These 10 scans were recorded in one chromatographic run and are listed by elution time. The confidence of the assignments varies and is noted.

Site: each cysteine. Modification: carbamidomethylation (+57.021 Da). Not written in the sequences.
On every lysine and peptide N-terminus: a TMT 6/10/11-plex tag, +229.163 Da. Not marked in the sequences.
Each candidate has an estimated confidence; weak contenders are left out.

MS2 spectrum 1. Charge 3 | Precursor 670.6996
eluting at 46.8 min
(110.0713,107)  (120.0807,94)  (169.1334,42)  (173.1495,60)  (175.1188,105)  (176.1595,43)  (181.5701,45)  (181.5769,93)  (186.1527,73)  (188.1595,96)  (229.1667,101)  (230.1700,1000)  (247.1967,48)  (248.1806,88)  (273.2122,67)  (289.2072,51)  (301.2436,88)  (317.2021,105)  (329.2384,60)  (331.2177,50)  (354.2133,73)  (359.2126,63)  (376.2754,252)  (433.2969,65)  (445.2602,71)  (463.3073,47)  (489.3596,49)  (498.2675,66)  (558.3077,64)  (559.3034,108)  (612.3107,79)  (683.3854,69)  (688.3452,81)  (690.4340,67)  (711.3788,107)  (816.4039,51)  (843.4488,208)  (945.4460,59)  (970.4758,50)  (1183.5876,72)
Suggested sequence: SQNEQEAFRSNLK selected as M+1
Estimated probability: 0.99
Modifications: only the fixed ones
Molecular formula: C80[13C]8H143N23[15N]2O28
Bonds covered: 9 of 12
Source protein: Homer protein homolog 1 (Homer1, Q9Z2Y3)
Peak labels:
mz,ion
120.0807,immonium F
230.1700,intact tag
289.2072,a1
317.2021,b1
376.2754,y1
445.2602,b2
489.3596,y2
559.3034,b3
688.3452,b4
690.4340,y4
816.4039,b5
945.4460,b6

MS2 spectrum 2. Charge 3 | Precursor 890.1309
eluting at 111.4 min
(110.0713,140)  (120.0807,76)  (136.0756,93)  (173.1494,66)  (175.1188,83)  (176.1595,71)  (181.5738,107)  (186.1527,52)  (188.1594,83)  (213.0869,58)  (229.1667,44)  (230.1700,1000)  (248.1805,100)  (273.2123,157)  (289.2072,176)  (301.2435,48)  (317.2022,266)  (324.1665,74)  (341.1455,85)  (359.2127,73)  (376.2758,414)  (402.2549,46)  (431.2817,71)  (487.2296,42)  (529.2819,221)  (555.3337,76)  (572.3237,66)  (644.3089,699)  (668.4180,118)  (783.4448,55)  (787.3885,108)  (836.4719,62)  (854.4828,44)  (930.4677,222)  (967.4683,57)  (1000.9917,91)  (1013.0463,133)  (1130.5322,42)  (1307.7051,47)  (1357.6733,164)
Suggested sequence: unknown

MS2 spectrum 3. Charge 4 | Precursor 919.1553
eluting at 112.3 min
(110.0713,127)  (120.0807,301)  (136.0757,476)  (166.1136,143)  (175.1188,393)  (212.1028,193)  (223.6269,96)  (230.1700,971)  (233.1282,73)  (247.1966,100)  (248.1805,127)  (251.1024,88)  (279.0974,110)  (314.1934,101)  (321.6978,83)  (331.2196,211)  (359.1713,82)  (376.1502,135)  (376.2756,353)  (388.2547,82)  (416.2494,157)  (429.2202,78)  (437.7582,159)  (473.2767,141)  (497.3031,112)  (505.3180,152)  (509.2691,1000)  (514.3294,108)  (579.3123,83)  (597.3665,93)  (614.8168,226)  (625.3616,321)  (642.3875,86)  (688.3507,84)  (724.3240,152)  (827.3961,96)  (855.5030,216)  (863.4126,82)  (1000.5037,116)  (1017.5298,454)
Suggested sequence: GRAQPYDPNFYDETYDYGGFTMM[Oxidation]FDDRR selected as M+1
Estimated probability: 0.45
Also possible: GRAQPYDPNFYDETYDYGGFTM[Oxidation]MFDDRR selected as M+1 0.45
The peaks do not settle the modification site.
Source protein: Heterogeneous nuclear ribonucleoprotein K (Hnrnpk, P61979)
Peak labels (best match):
mz,ion
120.0807,immonium F
136.0757,immonium Y
166.1136,y2++
175.1188,y1
212.1028,int. PN
223.6269,y3++
230.1700,intact tag
251.1024,int. YD-CO
279.0974,int. YD
314.1934,y2-NH3
321.6978,b4++
331.2196,y2
359.1713,int. PNF
376.1502,int. PYD
429.2202,y3-NH3
497.3031,b3-NH3
509.2691,b7++
514.3294,b3
614.8168,b9++
625.3616,b4-NH3
642.3875,b4
688.3507,b10++
827.3961,b12++
1000.5037,b7-NH3
1017.5298,b7

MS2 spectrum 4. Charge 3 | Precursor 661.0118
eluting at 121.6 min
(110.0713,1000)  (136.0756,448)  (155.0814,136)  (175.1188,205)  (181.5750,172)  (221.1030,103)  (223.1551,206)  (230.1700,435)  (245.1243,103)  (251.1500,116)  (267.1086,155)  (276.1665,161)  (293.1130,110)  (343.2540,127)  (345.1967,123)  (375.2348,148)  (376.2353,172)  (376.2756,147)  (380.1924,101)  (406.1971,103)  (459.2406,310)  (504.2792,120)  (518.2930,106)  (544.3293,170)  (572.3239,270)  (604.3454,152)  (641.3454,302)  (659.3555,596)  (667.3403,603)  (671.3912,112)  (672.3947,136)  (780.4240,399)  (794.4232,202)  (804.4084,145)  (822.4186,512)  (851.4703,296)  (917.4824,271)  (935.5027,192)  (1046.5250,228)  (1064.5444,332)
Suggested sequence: no peptide assigned

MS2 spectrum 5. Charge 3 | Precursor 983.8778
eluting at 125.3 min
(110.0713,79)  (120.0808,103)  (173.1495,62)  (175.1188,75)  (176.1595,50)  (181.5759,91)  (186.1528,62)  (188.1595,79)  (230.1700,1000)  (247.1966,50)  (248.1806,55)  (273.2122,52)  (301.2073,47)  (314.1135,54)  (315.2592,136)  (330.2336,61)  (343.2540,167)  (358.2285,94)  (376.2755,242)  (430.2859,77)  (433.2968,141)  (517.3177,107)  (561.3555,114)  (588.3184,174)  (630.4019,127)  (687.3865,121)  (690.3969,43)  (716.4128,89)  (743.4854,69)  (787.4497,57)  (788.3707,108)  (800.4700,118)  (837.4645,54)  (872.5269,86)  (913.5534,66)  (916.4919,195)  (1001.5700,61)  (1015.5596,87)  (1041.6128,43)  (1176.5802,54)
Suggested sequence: QTEVLLQPNPSARVEEFLYEK selected as M+1
Estimated probability: 0.90
Modifications: only the fixed ones
Molecular formula: C128[13C]8H216N30[15N]2O40
Bonds covered: 7 of 20
Source protein: Endophilin-B2 (Sh3glb2, Q8R3V5)
Peak labels:
mz,ion
120.0808,immonium F
230.1700,intact tag
330.2336,a1
358.2285,b1
376.2755,y1
588.3184,b3
687.3865,b4
800.4700,b5
913.5534,b6
1041.6128,b7

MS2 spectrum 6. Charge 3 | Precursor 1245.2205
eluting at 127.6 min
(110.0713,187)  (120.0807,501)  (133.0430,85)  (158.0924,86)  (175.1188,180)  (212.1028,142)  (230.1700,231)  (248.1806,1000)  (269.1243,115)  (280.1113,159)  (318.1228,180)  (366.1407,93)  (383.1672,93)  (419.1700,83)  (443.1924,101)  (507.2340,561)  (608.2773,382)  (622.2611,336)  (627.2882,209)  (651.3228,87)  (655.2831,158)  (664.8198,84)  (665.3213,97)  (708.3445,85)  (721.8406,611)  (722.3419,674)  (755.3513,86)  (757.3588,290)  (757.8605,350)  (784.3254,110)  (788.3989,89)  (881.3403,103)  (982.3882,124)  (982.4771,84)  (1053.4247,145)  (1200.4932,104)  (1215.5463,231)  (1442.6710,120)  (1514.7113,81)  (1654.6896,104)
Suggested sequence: Q[Ammonia-loss]TFTGHESDINAICFFPNGNAFATGSDDATCR
Estimated probability: 0.35
Peak labels:
mz,ion
110.0713,immonium H
120.0807,immonium F
133.0430,immonium C(cam)
158.0924,y1-NH3
175.1188,y1
212.1028,int. PN
230.1700,intact tag
269.1243,int. PNG
318.1228,y2-NH3
383.1672,int. PNGN
419.1700,y3-NH3
507.2340,y4
608.2773,b9++
622.2611,y5
664.8198,b10++
665.3213,b10++ 13C
721.8406,b11++
722.3419,b11++ 13C
757.3588,b12++
757.8605,b12++ 13C
881.3403,y8
982.3882,y9
1053.4247,y10
1200.4932,y11
1215.5463,b9
1442.6710,b11

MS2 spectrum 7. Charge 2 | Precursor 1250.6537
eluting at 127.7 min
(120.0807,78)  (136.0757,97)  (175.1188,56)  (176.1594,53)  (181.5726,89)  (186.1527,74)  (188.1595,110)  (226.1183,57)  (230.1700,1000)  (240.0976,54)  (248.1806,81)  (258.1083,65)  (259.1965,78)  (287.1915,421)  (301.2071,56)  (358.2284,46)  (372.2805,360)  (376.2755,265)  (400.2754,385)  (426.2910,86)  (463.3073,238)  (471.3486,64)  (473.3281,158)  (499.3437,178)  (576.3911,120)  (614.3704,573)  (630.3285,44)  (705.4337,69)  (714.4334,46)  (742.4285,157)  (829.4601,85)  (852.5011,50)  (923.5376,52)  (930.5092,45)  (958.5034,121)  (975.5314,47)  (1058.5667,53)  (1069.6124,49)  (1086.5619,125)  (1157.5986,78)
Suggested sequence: GIVDQSQ[Deamidated]QAYQEAFEISK
Estimated probability: 0.95
Modifications: deamidation on Q7
Molecular formula: C105[13C]8H176N24[15N]2O37
Bonds covered: 15 of 17
Source protein: 14-3-3 protein zeta/delta (Ywhaz, P63101)
Peak labels:
mz,ion
120.0807,immonium F
136.0757,immonium Y
230.1700,intact tag
258.1083,int. Q[Deamidated]Q
259.1965,a1
287.1915,b1
372.2805,a2
376.2755,y1
400.2754,b2
463.3073,y2
471.3486,a3
499.3437,b3
576.3911,y3
614.3704,b4
705.4337,y4
714.4334,a5
742.4285,b5
829.4601,b6
852.5011,y5
923.5376,y6
930.5092,a7
958.5034,b7
1058.5667,a8
1086.5619,b8
1157.5986,b9

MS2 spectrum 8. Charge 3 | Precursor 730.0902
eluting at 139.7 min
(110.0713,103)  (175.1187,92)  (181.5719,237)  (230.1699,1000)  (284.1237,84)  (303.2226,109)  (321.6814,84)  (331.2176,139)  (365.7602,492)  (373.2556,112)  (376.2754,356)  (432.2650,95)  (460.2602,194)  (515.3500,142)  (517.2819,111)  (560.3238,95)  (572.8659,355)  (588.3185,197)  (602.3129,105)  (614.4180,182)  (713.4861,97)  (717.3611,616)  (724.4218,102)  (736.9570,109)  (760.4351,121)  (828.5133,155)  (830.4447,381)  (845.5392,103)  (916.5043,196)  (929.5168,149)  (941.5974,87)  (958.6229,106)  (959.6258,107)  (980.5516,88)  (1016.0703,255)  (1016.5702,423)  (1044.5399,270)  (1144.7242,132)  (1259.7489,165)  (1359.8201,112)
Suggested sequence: TEGAELVDSVLDVVRK
Estimated probability: 0.99
Modifications: only the fixed ones
Molecular formula: C90[13C]8H168N22[15N]2O31
Bonds covered: 12 of 15
Peak labels:
mz,ion
230.1699,intact tag
303.2226,a1
331.2176,b1
365.7602,y4++
376.2754,y1
432.2650,a2
460.2602,b2
515.3500,y2-NH3
517.2819,b3
560.3238,a4
572.8659,y8++
588.3185,b4
614.4180,y3-NH3
713.4861,y4-NH3
717.3611,b5
724.4218,prec-NH3+++
828.5133,y5-NH3
830.4447,b6
845.5392,y5
929.5168,b7
941.5974,y6-NH3
958.6229,y6
959.6258,y6 13C
1044.5399,b8
1144.7242,y8
1259.7489,y9

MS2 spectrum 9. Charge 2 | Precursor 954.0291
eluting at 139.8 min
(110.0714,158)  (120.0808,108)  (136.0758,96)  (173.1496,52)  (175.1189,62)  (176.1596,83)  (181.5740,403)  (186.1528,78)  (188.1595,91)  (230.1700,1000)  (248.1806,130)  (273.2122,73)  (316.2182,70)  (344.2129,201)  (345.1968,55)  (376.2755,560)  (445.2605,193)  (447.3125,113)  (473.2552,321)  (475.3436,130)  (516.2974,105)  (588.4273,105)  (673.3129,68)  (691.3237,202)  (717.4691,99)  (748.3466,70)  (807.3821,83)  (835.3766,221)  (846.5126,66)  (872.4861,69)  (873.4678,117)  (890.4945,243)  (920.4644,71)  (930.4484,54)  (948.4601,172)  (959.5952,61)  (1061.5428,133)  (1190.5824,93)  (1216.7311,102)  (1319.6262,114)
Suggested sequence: NEW[Dioxidation]GSLLEELVK
Estimated probability: 0.90
Modifications: dioxidation on W3
Molecular formula: C80[13C]8H141N17[15N]2O27
Bonds covered: 11 of 11
Source protein: ATP-dependent 6-phosphofructokinase, liver type (Pfkl, P12382)
Peak labels:
mz,ion
230.1700,intact tag
316.2182,a1
344.2129,b1
376.2755,y1
445.2605,a2
473.2552,b2
475.3436,y2
588.4273,y3
673.3129,b3-H2O
691.3237,b3
717.4691,y4
748.3466,b4
807.3821,a5
835.3766,b5
846.5126,y5
920.4644,a6
930.4484,b6-H2O
948.4601,b6
959.5952,y6
1061.5428,b7
1190.5824,b8
1216.7311,y9
1319.6262,b9

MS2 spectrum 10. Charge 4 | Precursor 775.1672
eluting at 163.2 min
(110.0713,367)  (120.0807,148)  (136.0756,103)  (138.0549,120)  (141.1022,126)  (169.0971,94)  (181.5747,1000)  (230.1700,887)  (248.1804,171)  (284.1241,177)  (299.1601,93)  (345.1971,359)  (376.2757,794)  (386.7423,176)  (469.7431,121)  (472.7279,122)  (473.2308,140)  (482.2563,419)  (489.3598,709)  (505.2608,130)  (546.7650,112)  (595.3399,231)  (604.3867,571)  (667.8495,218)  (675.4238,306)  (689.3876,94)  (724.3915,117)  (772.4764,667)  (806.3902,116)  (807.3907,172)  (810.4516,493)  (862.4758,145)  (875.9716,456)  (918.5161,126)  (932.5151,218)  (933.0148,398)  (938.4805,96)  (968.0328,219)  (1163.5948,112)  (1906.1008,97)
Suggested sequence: DHIIDDALVRLEMIAM[Oxidation]ENPADLK selected as M+1
Estimated probability: 0.99
Modifications: oxidation on M16
Molecular formula: C129[13C]8H228N32[15N]2O42S2
Bonds covered: 15 of 22
Source protein: Ubiquitin-protein ligase E3A (Ube3a, O08759)
Peak labels:
mz,ion
110.0713,immonium H
141.1022,int. PA-CO
169.0971,int. PA
230.1700,intact tag
284.1241,int. PAD
345.1971,b1
376.2757,y1
386.7423,y5++
469.7431,b6++
482.2563,b2
489.3598,y2
505.2608,b7++
595.3399,b3
604.3867,y3
675.4238,y4
689.3876,b10++
772.4764,y5
810.4516,b12++
875.9716,b13++
932.5151,b14++
933.0148,b14++ 13C
938.4805,b6
968.0328,b15++

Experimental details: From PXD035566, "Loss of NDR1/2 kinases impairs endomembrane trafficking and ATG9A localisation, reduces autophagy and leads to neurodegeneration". The sample was sourced from Mus musculus. The study asks how loss of the kinases NDR1 and NDR2 in neurons affects brain proteostasis, endocytosis and autophagy. Hippocampi from five neuron-specific Ndr1/2 double knockout mice and five control littermates at postnatal day 20 were TMT 10-plex labelled and analysed for total proteome and phosphoproteome. Only two runs are deposited: one high-pH fraction of the total proteome acquired with two fragmentation methods. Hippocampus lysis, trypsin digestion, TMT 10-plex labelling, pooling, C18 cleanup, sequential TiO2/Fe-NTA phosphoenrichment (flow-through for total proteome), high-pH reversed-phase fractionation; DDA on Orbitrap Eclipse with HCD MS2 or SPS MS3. Sample details: strain: C57BL/6J background; material: hippocampus; time: postnatal day 20; extract: total proteome (phospho-enrichment flow-through), high-pH reversed-phase fraction; tmt mix: 5 control and 5 Ndr1/2 double knockout hippocampi; fraction: high-pH fraction 4. Enzymatic digestion was performed using trypsin. Fragment spectra were generated by HCD and measured on Orbitrap Eclipse.